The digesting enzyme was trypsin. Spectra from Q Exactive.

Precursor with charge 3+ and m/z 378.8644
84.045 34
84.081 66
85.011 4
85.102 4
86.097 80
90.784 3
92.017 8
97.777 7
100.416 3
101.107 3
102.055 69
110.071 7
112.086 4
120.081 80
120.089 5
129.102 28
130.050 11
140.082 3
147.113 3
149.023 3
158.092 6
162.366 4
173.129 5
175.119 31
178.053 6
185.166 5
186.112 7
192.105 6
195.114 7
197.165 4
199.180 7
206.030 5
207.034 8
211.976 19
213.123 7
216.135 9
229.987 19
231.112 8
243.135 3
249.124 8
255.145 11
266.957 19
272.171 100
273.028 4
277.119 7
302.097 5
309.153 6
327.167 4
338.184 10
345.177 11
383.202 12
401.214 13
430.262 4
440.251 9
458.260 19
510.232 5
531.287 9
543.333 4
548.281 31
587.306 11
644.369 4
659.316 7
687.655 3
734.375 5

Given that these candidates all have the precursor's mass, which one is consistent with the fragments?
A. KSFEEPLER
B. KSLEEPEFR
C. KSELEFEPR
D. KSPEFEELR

Selected: C, KSELEFEPR. In terms of matched b and y ions, the counts are 2 for A, 5 for B, 9 for C and 2 for D.

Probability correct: 99%
Assignments: 84.045 (immonium E-H2O), 84.081 (immonium K-NH3), 86.097 (immonium L/I), 101.107 (a1+), 102.055 (immonium E), 112.086 (immonium R-NH3), 120.081 (immonium F), 158.092 (y1-NH3+), 175.119 (y1+), 192.105 (y3-H2O++), 216.135 (b2+), 243.135 (int(EL)), 249.124 (int(EF-CO)), 255.145 (y2-NH3+), 272.171 (y2+), 277.119 (int(EF)), 327.167 (b3-H2O+), 345.177 (b3+), 383.202 (y3-H2O+), 401.214 (y3+), 430.262 (a4+), 440.251 (b4-H2O+), 458.260 (b4+), 548.281 (y4+), 587.306 (b5+), 659.316 (y5-H2O+), 734.375 (b6+)